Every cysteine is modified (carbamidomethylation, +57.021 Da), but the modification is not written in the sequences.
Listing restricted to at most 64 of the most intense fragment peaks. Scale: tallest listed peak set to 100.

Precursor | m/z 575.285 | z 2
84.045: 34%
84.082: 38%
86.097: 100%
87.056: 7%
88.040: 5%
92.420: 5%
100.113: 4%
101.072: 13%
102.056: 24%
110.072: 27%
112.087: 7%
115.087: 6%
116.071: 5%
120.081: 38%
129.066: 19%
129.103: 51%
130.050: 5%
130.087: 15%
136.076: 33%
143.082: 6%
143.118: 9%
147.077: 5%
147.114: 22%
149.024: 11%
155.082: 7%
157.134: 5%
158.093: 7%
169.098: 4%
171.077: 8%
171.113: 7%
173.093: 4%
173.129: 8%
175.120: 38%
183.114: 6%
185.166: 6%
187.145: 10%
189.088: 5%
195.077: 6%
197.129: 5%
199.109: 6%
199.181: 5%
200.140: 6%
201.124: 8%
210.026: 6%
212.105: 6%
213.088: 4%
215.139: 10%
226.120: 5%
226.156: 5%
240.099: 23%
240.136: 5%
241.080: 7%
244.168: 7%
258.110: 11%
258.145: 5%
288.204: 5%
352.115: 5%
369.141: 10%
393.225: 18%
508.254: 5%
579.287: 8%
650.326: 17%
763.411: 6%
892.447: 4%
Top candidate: EQELAADAFR 0.99
Modified residues: none
Calculated mass: 1148.5462 Da
Explained intensity: 46%
Cleavages seen: 7 of 9
Protein: Glucosidase 2 subunit beta (PRKCSH, H0VXY7)
Position in protein: 209-218
Species: Cavia porcellus
Measured neutral mass: 1148.555 Da
Residues whose order the peaks leave open: E1-Q2, A8-F9
Ion assignments: immonium E-H2O 84.045, immonium L/I 86.097, immonium D 88.040, immonium Q 101.072, a_1 102.056, immonium R-NH3 112.087, immonium F 120.081, y_1-NH3 158.093, y_1 175.120, b_2-H2O 240.099, b_2-NH3 241.080, b_2 258.110, b_3-H2O 369.141, y_3 393.225, y_4 508.254, y_5 579.287, y_6 650.326, y_7 763.411, y_8 892.447

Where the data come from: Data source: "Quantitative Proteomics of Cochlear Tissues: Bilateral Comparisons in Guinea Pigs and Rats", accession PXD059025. The study covers Rattus norvegicus and Cavia porcellus. The sample: run type: fraction series; material: cochlea (whole tissue); health: healthy; extract: SDS-PAGE in-gel trypsin digest; fraction: gel slice 3. Protein cleavage by trypsin. How were the spectra acquired? On Q Exactive, using HCD.